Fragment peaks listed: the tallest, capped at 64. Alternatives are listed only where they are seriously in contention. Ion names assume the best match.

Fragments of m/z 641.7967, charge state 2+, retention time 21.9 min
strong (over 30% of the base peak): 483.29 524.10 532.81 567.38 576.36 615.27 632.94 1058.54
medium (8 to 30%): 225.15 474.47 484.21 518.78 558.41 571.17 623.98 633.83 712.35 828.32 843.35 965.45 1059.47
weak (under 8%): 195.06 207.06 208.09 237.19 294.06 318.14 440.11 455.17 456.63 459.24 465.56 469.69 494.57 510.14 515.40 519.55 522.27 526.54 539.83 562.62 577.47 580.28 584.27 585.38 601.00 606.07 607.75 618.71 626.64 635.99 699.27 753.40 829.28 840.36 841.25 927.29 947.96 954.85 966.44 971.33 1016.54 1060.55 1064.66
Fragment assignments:
318.14  y3 +VSL
455.17  y4 +H
584.27  y5 +E
712.35  y6 +Q
843.35  y7 +M
971.33  y8 +Q
1058.54  y9 +S
225.15  b2 +SH
440.11  b4 +SQ
571.17  b5 +M
699.27  b6 +Q
828.32  b7 +E
965.45  b8 +H
483.29  b8^2+
532.81  b9^2+ +V
576.36  b10^2+ +S
207.06  b2-H2O
294.06  b3-H2O
632.94  precursor-H2O^2+
829.28  b7 13C
966.44  b8 13C
1059.47  y9 13C
Candidate: SHSQMQEHVSL
Match confidence: firm, 99%
Chemical formula: C52H83N17O19S | Mass error: +1.3 ppm | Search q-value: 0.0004 | From protein: Collagen alpha-1(VI) chain (COL6A1, P12109) | Protein positions: 666-676 | Organism: Homo sapiens | Residues whose order the peaks leave open: S1-H2

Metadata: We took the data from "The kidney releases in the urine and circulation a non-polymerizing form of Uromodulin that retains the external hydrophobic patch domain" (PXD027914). Sample origin: Homo sapiens. Recorded for this sample: method: Orbitrap Fusion Lumos, chymotrypsin digest, CID. Cleaved with chymotrypsin. Fragmented by CID. Expect fragment mass errors of up to 0.5 m/z.